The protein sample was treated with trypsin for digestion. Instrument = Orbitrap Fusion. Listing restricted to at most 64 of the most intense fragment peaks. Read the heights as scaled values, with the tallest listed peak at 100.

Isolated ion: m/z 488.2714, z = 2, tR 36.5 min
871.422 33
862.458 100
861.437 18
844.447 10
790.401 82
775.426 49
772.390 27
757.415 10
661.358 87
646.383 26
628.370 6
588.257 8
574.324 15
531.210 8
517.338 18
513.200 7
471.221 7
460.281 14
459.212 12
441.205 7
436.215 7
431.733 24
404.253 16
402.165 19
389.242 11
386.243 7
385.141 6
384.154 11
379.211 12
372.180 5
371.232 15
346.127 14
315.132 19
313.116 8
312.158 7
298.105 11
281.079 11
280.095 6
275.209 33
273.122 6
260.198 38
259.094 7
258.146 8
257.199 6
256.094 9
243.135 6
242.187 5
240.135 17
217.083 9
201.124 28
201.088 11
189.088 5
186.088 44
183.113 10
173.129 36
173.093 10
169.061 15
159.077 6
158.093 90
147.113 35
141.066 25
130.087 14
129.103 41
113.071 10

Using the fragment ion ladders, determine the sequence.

With a charge of 2+, the precursor at m/z 488.2714 amounts to 974.528 Da as a neutral molecule.

The y ladder begins at 19.018 (water plus a proton) and is read from the C-terminus:
y1 147.113: +128.095 = K
y2 275.209: +128.096 = K
y3 404.253: +129.044 = E
y4 517.338: +113.085 = L/I
y5 646.383: +129.045 = E
y6 775.426: +129.043 = E
y7 862.458: +87.032 = S
Gap between the last y ion and the whole peptide (MH+): 113.08 = L/I

Beginning at a proton (1.007), read the b ions from the N-terminus:
b2 201.124: +200.117 = a gap, perhaps L/I + S, or T + V
b4 459.212: +258.088 = a mass that would fit E + E

The matched peptide is LSEEIEKK, calculated mass 974.528 Da. Note that the steps do not separate L from I.

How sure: very strong, 99%
Assigned peaks: 129.103 y(1)-H2O+; 130.087 y(1)-NH3+; 147.113 y(1)+; 173.129 a(2)+; 183.113 b(2)-H2O+; 201.124 b(2)+; 257.199 y(2)-H2O+; 275.209 y(2)+; 312.158 b(3)-H2O+; 346.127 internal SEE; 371.232 internal IEK; 372.180 internal EEI; 379.211 y(6)-H2O++; 386.243 y(3)-H2O+; 404.253 y(3)+; 431.733 y(7)++; 441.205 b(4)-H2O+; 459.212 b(4)+; 517.338 y(4)+; 628.370 y(5)-H2O+; 646.383 y(5)+; 757.415 y(6)-H2O+; 775.426 y(6)+; 844.447 y(7)-H2O+; 862.458 y(7)+